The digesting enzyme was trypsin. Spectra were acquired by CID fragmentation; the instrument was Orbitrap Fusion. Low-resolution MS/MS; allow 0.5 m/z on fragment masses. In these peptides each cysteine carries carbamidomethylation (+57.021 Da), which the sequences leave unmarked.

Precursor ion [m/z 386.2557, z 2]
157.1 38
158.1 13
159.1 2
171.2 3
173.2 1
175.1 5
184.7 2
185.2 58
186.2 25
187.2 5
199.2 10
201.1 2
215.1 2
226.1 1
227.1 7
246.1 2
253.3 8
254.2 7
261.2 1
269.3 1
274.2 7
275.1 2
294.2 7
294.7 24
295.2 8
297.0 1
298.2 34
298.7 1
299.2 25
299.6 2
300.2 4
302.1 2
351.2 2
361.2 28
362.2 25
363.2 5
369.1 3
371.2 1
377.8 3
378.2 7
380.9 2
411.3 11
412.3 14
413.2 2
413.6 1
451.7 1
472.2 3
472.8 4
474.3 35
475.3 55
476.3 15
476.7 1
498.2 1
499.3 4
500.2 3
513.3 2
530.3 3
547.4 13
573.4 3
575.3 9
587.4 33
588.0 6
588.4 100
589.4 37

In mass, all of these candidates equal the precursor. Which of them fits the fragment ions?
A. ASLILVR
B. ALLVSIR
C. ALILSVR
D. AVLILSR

C = ALILSVR. The counts of b and y ions that match are 6 for A, 7 for B, 11 for C and 3 for D.

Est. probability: 0.95
Assignments:
- a2 or y1-H2O, 157.1
- y1, 175.1
- b2, 185.2
- y2, 274.2
- y5^2+, 294.2
- b3, 298.2
- y3, 361.2
- b4, 411.3
- y4, 474.3
- y5, 587.4